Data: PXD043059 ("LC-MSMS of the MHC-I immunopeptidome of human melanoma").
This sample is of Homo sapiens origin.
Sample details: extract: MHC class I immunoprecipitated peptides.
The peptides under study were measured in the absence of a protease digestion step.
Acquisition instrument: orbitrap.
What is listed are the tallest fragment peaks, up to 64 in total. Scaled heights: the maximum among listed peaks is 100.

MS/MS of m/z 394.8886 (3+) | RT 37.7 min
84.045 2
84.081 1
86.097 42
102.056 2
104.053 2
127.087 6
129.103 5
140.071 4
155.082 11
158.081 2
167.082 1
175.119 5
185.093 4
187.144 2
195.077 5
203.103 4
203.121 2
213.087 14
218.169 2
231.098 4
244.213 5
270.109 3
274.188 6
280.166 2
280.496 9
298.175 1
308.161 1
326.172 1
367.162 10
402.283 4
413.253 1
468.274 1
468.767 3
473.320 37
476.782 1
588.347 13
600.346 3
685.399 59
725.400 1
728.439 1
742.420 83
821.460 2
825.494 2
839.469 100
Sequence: ETIPGPDAKVR (99%)
Elemental formula: C51H87N15O17 | Monoisotopic mass: 1181.6404 Da | Precursor mass error: +3.0 ppm | Cleavages seen: 9 of 10 | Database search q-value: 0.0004
Fragment annotation:
  84.045 Imm-E-18
  84.081 Imm-K-17
  86.097 Imm-L/I
  102.056 a1
  127.087 internal PG-28
  155.082 internal PG
  175.119 y1
  203.103 a2
  213.087 b2-18
  231.098 b2
  270.109 internal GPD
  274.188 y2
  280.496 y8^3
  326.172 b3-18
  367.162 internal PGPD
  402.283 y3
  468.274 y9-17^2
  473.320 y4
  476.782 y9^2
  588.347 y5
  685.399 y6
  725.400 y7-17
  742.420 y7
  821.460 y8-18
  839.469 y8